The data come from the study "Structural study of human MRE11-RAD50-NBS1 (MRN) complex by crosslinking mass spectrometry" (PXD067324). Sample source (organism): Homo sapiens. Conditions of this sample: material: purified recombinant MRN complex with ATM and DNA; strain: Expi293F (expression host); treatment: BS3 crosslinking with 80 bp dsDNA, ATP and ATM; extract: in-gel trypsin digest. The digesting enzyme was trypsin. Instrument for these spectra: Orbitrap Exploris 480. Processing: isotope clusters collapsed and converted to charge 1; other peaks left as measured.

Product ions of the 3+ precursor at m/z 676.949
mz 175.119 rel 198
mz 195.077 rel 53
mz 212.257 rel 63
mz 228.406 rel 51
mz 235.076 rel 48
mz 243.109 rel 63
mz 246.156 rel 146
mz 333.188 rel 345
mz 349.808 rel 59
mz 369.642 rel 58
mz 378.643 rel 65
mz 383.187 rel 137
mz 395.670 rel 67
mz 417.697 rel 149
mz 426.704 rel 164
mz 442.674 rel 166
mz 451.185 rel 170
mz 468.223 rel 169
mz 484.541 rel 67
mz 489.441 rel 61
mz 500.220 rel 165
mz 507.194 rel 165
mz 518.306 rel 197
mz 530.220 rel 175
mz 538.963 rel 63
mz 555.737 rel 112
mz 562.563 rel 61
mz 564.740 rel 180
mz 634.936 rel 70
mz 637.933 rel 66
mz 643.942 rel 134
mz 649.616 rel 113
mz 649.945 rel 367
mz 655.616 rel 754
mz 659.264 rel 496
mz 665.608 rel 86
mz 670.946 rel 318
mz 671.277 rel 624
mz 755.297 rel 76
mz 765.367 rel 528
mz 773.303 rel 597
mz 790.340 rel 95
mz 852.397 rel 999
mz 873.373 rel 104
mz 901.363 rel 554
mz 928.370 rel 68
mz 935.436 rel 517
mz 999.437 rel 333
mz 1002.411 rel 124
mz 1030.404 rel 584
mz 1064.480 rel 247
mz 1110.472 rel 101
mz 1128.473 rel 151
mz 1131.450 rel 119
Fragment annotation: 175.119: y(1)+ +R | 246.156: y(2)+ +A | 333.188: y(3)+ +S | 518.306: y(4)+ +K[Carbamidomethyl] | 765.367: y(6)+ +SC[Carbamidomethyl] | 383.187: y(6)++ | 852.397: y(7)+ +S | 426.704: y(7)++ | 999.437: y(8)+ +M[Oxidation] | 500.220: y(8)++ | 1128.473: y(9)+ +E | 564.740: y(9)++ | 530.220: b(4)+ | 659.264: b(5)+ +E | 773.303: b(6)+ +N | 901.363: b(7)+ +Q | 451.185: b(7)++ | 1030.404: b(8)+ +E | 417.697: y(7)-H2O++ | 935.436: y(8)-CH4SO+ | 468.223: y(8)-CH4SO++ | 1064.480: y(9)-CH4SO+ | 1110.472: y(9)-H2O+ | 555.737: y(9)-H2O++ | 755.297: b(6)-H2O+ | 378.643: b(6)-NH3++ | 442.674: b(7)-NH3++ | 507.194: b(8)-NH3++ | 873.373: a(7)+ | 1002.411: a(8)+ | 655.616: prec-CH4SO+++ | 670.946: prec-H2O+++ | 671.277: prec-NH3+++ | 235.076: M[Oxidation]S internal | 243.109: NQ internal
Peptide: ERDEENQEM[Oxidation]SSC[Carbamidomethyl]K[Carbamidomethyl]SAR
How sure: fairly high
Other possibilities: none
Mods: oxidation on M9, carbamidomethylation on C12 and carbamidomethylation on K13
Chemical formula: C75H125N27O35S2
Calculated mass: 2027.8273 Da
Cleavages seen: 11 of 15
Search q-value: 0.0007
Source protein: Nibrin (NBN, O60934)
Species: Homo sapiens
Observed mass: 2027.825 Da
Residues the ladder does not order: E1-E4, S11-C12